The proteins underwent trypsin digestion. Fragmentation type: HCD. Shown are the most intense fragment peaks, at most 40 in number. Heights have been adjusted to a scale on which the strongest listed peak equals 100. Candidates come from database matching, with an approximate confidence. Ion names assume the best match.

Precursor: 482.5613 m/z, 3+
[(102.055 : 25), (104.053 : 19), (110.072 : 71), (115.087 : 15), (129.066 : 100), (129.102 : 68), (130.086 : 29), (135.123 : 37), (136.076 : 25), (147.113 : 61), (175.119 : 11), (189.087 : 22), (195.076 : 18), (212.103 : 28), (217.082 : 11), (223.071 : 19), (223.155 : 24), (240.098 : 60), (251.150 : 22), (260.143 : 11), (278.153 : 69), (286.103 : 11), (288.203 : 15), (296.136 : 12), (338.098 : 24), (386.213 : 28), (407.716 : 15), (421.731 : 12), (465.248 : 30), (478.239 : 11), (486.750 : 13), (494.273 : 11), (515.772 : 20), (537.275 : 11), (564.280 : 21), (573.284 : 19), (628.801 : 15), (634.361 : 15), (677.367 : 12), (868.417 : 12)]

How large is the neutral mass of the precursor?
Result 1444.662 Da; calc: (m/z − 1.00728) × 3.

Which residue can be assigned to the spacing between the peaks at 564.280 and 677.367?
A gap of 113.087 fits leucine or isoleucine (L/I), residue mass 113.084.

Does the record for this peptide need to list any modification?
Yes, it bears citrullination on R10.

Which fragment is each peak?
y1 +K: 147.11
y2 +M: 278.15
y4 +ER(cit): 564.28
y5 +L: 677.37
y6^2+ +H: 407.72
y8^2+ +SA: 486.75
y9^2+ +T: 537.28
y1-H2O: 129.10
y1-NH3: 130.09
y2-H2O: 260.14
y8-NH3^2+: 478.24
b2-H2O: 240.10
a1: 102.06
internal-SAH: 296.14
immonium M: 104.05
immonium H: 110.07

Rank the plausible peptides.
1. EQDTSAHLER(cit)MK (prob. 0.90)

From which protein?
Myosin-2 (Myh2, G3UW82), residues 1779 to 1790; the same sequence is also encoded elsewhere (other genes: 8).

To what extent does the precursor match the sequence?
A theoretical m/z of 482.5612 puts the error at +0.3 ppm.

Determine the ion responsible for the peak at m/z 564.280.
The signal at m/z 564.280 corresponds to y4, namely the last 4 residues (ERMK), charge 1+.